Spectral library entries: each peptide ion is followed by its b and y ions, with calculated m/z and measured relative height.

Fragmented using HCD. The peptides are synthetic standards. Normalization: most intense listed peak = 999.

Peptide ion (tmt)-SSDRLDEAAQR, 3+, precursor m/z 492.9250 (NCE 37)
175.119 [929] <y1+>
303.178 [90] <y2+>
317.202 [80] <b1+>
338.185 [310] <b4++>
374.215 [210] <y3+>
394.727 [30] <b5++>
404.234 [170] <b2+>
445.252 [490] <y4+>
452.240 [969] <b6++>
479.757 [460] <y8++>
516.762 [440] <b7++>
519.261 [509] <b3+>
552.280 [460] <b8++>
574.294 [999] <y5+>
580.786 [50] <y10++>
587.799 [460] <b9++>
651.828 [330] <b10++>
689.321 [450] <y6+>
802.405 [230] <y7+>
903.473 [10] <b6+>
1032.516 [20] <b7+>
1103.553 [20] <b8+>
1174.590 [20] <b9+>

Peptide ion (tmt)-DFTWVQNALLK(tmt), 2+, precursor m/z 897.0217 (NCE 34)
345.197 [539] <b1+>
376.276 [999] <y1+>
489.360 [509] <y2+>
492.266 [360] <b2+>
593.313 [529] <b3+>
602.444 [320] <y3+>
673.481 [250] <y4+>
779.393 [519] <b4+>
787.524 [300] <y5+>
878.461 [549] <b5+>
915.582 [480] <y6+>
1006.520 [220] <b6+>
1014.651 [280] <y7+>
1120.562 [150] <b7+>
1191.600 [220] <b8+>
1200.730 [190] <y8+>
1301.778 [120] <y9+>
1304.684 [190] <b9+>
1417.768 [110] <b10+>
1448.846 [90] <y10+>

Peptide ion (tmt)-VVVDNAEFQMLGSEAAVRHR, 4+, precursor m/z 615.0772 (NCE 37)
175.119 [599] <y1+>
312.178 [180] <y2+>
319.696 [20] <y5++>
329.239 [270] <b1+>
355.214 [180] <y6++>
419.736 [40] <y7++>
428.307 [749] <b2+>
463.252 [120] <y8++>
468.279 [20] <y3+>
491.762 [929] <y9++>
527.375 [559] <b3+>
548.305 [839] <y10++>
567.347 [10] <y4+>
613.825 [999] <y11++>
638.385 [20] <y5+>
642.402 [689] <b4+>
677.854 [519] <y12++>
709.422 [40] <y6+>
751.388 [619] <y13++>
756.445 [559] <b5+>
815.910 [210] <y14++>
827.482 [260] <b6+>
851.428 [50] <y15++>
908.450 [30] <y16++>
956.525 [320] <b7+>
982.518 [30] <y9+>
1095.602 [10] <y10+>
1103.593 [30] <b8+>

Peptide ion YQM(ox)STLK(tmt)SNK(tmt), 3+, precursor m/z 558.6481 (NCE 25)
292.129 [310] <b2+>
376.276 [60] <y1+>
439.165 [80] <b3+>
467.808 [240] <y4++>
490.319 [70] <y2+>
524.350 [220] <y5++>
526.197 [20] <b4+>
574.874 [170] <y6++>
577.351 [220] <y3+>
592.813 [10] <b8++>
618.390 [509] <y7++>
627.244 [20] <b5+>
691.908 [999] <y8++>
740.328 [20] <b6+>
755.937 [20] <y9++>

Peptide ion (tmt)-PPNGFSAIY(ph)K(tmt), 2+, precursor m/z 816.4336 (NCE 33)
327.223 [130] <b1+>
376.276 [919] <y1+>
538.319 [260] <b3+>
595.340 [110] <b4+>
619.305 [390] <y2+>
732.389 [230] <y3+>
742.409 [240] <b5+>
803.427 [290] <y4+>
829.441 [160] <b6+>
890.459 [330] <y5+>
900.478 [170] <b7+>
1013.562 [190] <b8+>
1037.527 [110] <y6+>
1094.548 [999] <y7+>
1208.591 [80] <y8+>
1256.591 [120] <b9+>
1305.644 [300] <y9+>

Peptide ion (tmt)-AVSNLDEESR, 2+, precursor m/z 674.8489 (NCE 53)
175.119 [809] <y1+>
262.151 [969] <y2+>
301.207 [999] <b1+>
391.194 [120] <y3+>
400.276 [360] <b2+>
487.308 [240] <b3+>
520.236 [180] <y4+>
601.351 [300] <b4+>
635.263 [20] <y5+>
714.435 [20] <b5+>
829.462 [70] <b6+>
949.422 [10] <y8+>

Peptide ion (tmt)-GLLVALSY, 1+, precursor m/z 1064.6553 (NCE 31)
287.192 [60] <b1+>
400.276 [300] <b2+>
513.360 [709] <b3+>
612.428 [789] <b4+>
683.465 [999] <b5+>
796.549 [539] <b6+>
883.581 [240] <b7+>

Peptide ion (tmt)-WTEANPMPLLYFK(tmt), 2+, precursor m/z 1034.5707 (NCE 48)
376.276 [529] <y1+>
416.250 [849] <b1+>
517.297 [529] <b2+>
523.344 [420] <y2+>
646.340 [999] <b3+>
686.407 [210] <y3+>
717.377 [480] <b4+>
799.492 [80] <y4+>
831.420 [809] <b5+>
928.473 [90] <b6+>
1009.628 [40] <y6+>
1059.513 [40] <b7+>